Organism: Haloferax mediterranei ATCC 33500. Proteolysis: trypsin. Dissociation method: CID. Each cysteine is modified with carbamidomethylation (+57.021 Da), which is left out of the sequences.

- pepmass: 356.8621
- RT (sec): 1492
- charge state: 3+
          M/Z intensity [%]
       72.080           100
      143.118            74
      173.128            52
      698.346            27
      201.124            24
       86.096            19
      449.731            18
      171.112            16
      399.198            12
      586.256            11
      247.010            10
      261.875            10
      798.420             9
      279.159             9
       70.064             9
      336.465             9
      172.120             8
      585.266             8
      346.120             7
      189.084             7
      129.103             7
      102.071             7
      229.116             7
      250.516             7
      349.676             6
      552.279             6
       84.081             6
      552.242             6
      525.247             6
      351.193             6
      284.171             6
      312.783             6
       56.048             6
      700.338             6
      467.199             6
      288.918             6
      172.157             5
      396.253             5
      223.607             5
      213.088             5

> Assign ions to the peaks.
284.171: y2 +HK
399.198: y3 +D
585.266: y5 +GE
698.346: y6 +L
349.676: y6²⁺
449.731: y8²⁺ +TV
171.112: b2 +AV
129.103: y1-H2O
143.118: a2
173.128: int. VT-CO
201.124: int. VT
72.080: immonium V
84.081: immonium K-NH3
86.096: immonium L/I

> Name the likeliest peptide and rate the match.
AVTVLGEDHK - 0.98

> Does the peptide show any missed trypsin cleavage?
Missed sites: 0.

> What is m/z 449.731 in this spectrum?
The peak at m/z 449.731 is assigned to y8²⁺, which represents the last 8 residues (TVLGEDHK), charge 2+.